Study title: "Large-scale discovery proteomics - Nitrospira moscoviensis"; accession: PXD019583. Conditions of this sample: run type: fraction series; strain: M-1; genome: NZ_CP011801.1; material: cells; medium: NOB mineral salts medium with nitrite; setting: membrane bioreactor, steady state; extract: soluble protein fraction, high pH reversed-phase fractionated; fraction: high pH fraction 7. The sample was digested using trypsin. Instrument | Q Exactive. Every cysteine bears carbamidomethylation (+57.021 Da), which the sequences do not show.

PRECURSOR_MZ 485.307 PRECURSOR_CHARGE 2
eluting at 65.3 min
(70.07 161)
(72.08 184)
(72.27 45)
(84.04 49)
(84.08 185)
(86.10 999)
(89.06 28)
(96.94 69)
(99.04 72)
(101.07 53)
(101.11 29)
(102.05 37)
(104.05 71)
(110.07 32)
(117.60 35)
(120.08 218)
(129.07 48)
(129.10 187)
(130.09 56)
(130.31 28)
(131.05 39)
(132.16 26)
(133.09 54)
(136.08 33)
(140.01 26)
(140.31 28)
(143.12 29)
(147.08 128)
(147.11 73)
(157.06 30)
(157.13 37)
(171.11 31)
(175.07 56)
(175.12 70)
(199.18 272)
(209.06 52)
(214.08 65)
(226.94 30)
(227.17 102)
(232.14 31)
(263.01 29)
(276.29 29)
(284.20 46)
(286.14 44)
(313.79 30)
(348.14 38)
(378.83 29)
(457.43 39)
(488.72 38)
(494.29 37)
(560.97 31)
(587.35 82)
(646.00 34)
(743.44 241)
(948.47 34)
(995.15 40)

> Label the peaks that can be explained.
  72.08 Imm-V
  84.04 Imm-E-H2O
  86.10 Imm-L/I
  102.05 Imm-E
  143.12 internal-LG-CO
  171.11 internal-LG
  175.12 y(1)
  199.18 a(2)
  227.17 b(2)
  232.14 y(2)
  284.20 b(3)
  286.14 internal-GVE
  494.29 b(5)-H2O
  587.35 y(5)
  743.44 y(7)

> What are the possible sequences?
#1 ILGVELIGR	98%

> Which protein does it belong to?
Putative Helicase (NITMOv2_3343, A0A0K2GFK9), residues 1207 to 1215.